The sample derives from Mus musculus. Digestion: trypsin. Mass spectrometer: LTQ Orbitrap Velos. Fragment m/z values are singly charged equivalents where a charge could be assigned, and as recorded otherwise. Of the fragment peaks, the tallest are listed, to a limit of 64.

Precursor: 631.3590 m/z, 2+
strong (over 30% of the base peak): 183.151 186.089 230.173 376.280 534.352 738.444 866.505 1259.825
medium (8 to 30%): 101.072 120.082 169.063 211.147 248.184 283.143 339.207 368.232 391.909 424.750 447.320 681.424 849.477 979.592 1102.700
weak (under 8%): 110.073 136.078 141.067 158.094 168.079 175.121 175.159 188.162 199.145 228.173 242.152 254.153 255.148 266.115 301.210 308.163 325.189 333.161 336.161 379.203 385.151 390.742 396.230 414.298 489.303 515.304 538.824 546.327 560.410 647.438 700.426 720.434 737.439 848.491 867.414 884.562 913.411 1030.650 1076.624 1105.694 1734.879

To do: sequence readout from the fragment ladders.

The 2+ precursor ion, m/z 631.3590, has neutral mass 1260.703 Da.

Here is the y series, read from the C-terminus and starting from water plus a proton (19.018):
y1 376.280: +357.262 = K(+229.16)
y2 447.320: +71.040 = A
y3 534.352: +87.032 = S
y4 681.424: +147.072 = F
y5 738.444: +57.020 = G
y6 866.505: +128.061 = Q
y7 979.592: +113.087 = L/I
Remainder from the last y ion to MH+: 282.12 = a gap, not read here

Beginning at a proton (1.007), read the b ions from the N-terminus:
b2 186.089: +185.082 = a gap, perhaps A + N, or G + Q
b3 283.143: +97.054 = P
b4 396.230: +113.087 = L/I

These steps get as far as (185.082 Da)PLQGFSAK(tmt), leaving the gaps open. Any L could be I.

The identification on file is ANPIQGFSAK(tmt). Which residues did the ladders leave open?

AN weighs 185.080, for the gap of 185.082.
Whole peptide: calculated 1260.703 Da, measured 1260.703.

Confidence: firm, 99%
Matched peaks: 101.072 immonium Q | 120.082 immonium F | 158.094 a_2 | 168.079 b_2-18 | 169.063 b_2-17 | 183.151 int PI-28 | 186.089 b_2 | 211.147 int PI | 230.173 tag ion | 242.152 int IQ | 255.148 a_3 | 266.115 b_3-17 | 283.143 b_3 | 325.189 int NPI | 333.161 int QGF | 339.207 int PIQ | 368.232 a_4 | 376.280 y_1 | 379.203 b_4-17 | 396.230 b_4 | 424.750 y_6-18^2+ | 447.320 y_2 | 534.352 y_3 | 538.824 y_8^2+ | 681.424 y_4 | 720.434 y_5-18 | 738.444 y_5 | 848.491 y_6-18 | 849.477 y_6-17 | 866.505 y_6 | 979.592 y_7